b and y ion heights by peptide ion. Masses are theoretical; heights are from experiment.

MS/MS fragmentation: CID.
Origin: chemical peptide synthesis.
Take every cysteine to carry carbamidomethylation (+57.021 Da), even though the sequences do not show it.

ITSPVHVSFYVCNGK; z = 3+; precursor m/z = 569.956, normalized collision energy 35
204.1343,2 [y2]  215.1390,57 [b2]  289.1418,4 [y5++]
302.1711,3 [b3]  318.1772,7 [y3]  318.1792,7 [b6++]
367.7134,7 [b7++]  370.6734,18 [y6++]  399.2238,51 [b4]
411.2294,7 [b8++]  444.2076,13 [y7++]  478.2079,45 [y4]
487.7237,16 [y8++]  498.2922,28 [b5]  537.2579,19 [y9++]
577.2762,30 [y5]  605.7873,12 [y10++]  615.8295,10 [b11++]
635.3511,7 [b6]  655.3215,6 [y11++]  703.8479,125 [y12++]
734.4196,9 [b7]  740.3396,46 [y6]  747.3639,999 [y13++]
781.3770,10 [b14++]  797.8878,142 [y14++]  821.4516,6 [b8]
887.4080,15 [y7]  968.5200,7 [b9]  974.4400,25 [y8]
1073.5084,4 [y9]  1131.5834,2 [b10]  1210.5674,2 [y10]

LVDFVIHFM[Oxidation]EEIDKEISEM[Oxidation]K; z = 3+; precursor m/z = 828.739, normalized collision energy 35
294.1482,62 [y2]  312.1571,14 [y5++]  328.1867,41 [b3]
423.1908,63 [y3]  440.7259,144 [y7++]  475.2551,115 [b4]
486.2711,90 [b8++]  498.2393,90 [y8++]  510.2228,98 [y4]
574.3235,166 [b5]  619.3027,143 [y10++]  623.3069,109 [y5]
624.3101,56 [b10++]  745.3734,160 [b12++]  752.3495,156 [y6]
757.3417,122 [y12++]  880.4445,71 [y7]  899.4053,414 [y14++]
931.4557,217 [b15++]  955.9473,357 [y15++]  971.5349,109 [b8]
987.9977,141 [b16++]  995.4714,122 [y8]  1005.4816,481 [y16++]
1031.5137,60 [b17++]  1079.0157,242 [y17++]  1108.5554,91 [y9]
1118.5703,66 [b9]  1136.5293,999 [y18++]  1169.5527,119 [b19++]
1237.5980,36 [y10]  1247.6129,67 [b10]  1366.6406,12 [y11]
1376.6555,37 [b11]  1489.7396,41 [b12]  1513.6760,37 [y12]
1604.7665,44 [b13]  1660.7445,10 [y13]

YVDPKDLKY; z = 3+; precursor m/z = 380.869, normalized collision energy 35
182.0812,170 [y1]  212.1337,1 [y3++]  263.1390,999 [b2]
302.1605,17 [b5++]  310.1761,49 [y2]  333.6947,30 [y5++]
359.6740,30 [b6++]  378.1660,1 [b3]  382.2211,2 [y6++]
416.2160,1 [b7++]  423.2602,148 [y3]  439.7346,132 [y7++]
475.2187,1 [b4]  480.2635,11 [b8++]  489.2687,83 [y8++]
538.2871,187 [y4]  603.3137,1 [b5]  666.3821,86 [y5]
718.3406,1 [b6]  763.4349,2 [y6]  831.4247,1 [b7]

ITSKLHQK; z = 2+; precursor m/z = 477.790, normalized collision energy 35
147.1128,88 [y1]  215.1390,234 [b2]  263.1608,21 [y4++]
272.1787,54 [b5++]  275.1714,173 [y2]  302.1711,15 [b3]
327.2083,29 [y5++]  340.7081,23 [b6++]  370.7243,661 [y6++]
404.7374,285 [b7++]  412.2303,510 [y3]  421.2481,804 [y7++]
430.2660,118 [b4]  525.3143,449 [y4]  543.3501,132 [b5]
653.4093,186 [y5]  680.4090,516 [b6]  740.4413,999 [y6]
808.4676,459 [b7]  841.4890,178 [y7]

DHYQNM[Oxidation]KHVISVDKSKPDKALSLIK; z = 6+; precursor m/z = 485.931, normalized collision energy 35
147.1128,31 [y1]  187.1441,25 [y3++]  253.0931,64 [b2]
258.1812,10 [y7+++]  260.1969,31 [y2]  272.6111,4 [b4++]
287.2021,10 [y5++]  296.5235,15 [y8+++]  322.7207,28 [y6++]
328.8745,24 [y9+++]  357.4873,31 [b8+++]  373.2809,43 [y3]
386.7682,47 [y7++]  390.5101,28 [b9+++]  403.1503,31 [b6++]
416.1565,43 [b3]  428.2047,134 [b10+++]  443.2818,183 [y12+++]
444.2816,60 [y8++]  457.2154,99 [b11+++]  460.3130,201 [y4]
467.1978,219 [b7++]  490.2383,18 [b12+++]  492.8080,68 [y9++]
514.6469,335 [y14+++]  528.5806,145 [b13+++]  535.7272,141 [b8++]
544.2150,999 [b4]  556.8555,87 [y10++]  571.2789,167 [b14+++]
573.3970,97 [y5]  581.3522,91 [y16+++]  585.2615,199 [b9++]
600.2896,128 [b15+++]  600.3715,128 [y11++]  614.3751,118 [y17+++]
641.8035,80 [b10++]  642.9879,18 [b16+++]  644.4341,68 [y6]
658.2579,19 [b5]  660.0613,29 [y18+++]  664.4190,224 [y12++]
675.3388,16 [b17+++]  685.3195,61 [b11++]  702.7597,11 [y19+++]
713.6811,20 [b18+++]  721.9325,38 [y13++]  734.8537,20 [b12++]
756.3795,12 [b19+++]  771.4667,20 [y14++]  772.5291,23 [y7]
792.3672,39 [b13++]  805.2933,7 [b6]  814.9827,17 [y15++]
817.7532,14 [b21+++]  846.7639,4 [b22+++]  856.4147,8 [b14++]
871.5247,7 [y16++]  884.4585,2 [b23+++]  886.8264,3 [y23+++]
887.5560,4 [y8]  921.0590,1 [y17++]  922.1532,4 [b24+++]
932.5128,1 [y24+++]  933.3883,10 [b7]  984.6088,9 [y9]
989.5884,2 [y18++]  1053.6359,3 [y19++]  1070.0181,1 [b18++]
1070.4473,2 [b8]  1112.7037,1 [y10]  1169.5156,1 [b9]
1169.5841,1 [b20++]  1184.1750,1 [y21++]  1199.7358,1 [y11]
1326.1841,1 [b23++]  1369.6317,1 [b11]

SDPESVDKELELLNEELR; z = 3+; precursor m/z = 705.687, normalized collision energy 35
203.0663,4 [b2]  209.1264,2 [y3++]  273.6477,2 [y4++]
288.2030,100 [y2]  300.1190,13 [b3]  330.6692,19 [y5++]
387.2112,35 [y6++]  417.2456,113 [y3]  429.1616,46 [b4]
443.7533,91 [y7++]  494.2169,27 [b9++]  508.2746,40 [y8++]
516.1936,35 [b5]  546.2882,229 [y4]  550.7590,104 [b10++]
564.8166,15 [y9++]  615.2620,433 [b6]  615.2802,433 [b11++]
629.3379,15 [y10++]  660.3311,999 [y5]  671.8223,899 [b12++]
693.3854,26 [y11++]  728.3643,641 [b13++]  730.2890,37 [b7]
750.8989,79 [y12++]  773.4152,428 [y6]  785.3857,236 [b14++]
800.4330,33 [y13++]  843.9491,36 [y14++]  849.9070,180 [b15++]
858.3840,20 [b8]  886.4993,141 [y7]  908.4703,18 [y15++]
914.4283,160 [b16++]  956.9968,207 [y16++]  970.9704,191 [b17++]
987.4266,33 [b9]  1014.5102,11 [y17++]  1015.5419,79 [y8]
1100.5106,62 [b10]  1128.6259,3 [y9]  1229.5532,82 [b11]
1257.6685,4 [y10]  1342.6372,27 [b12]  1455.7213,4 [b13]
1698.8069,1 [b15]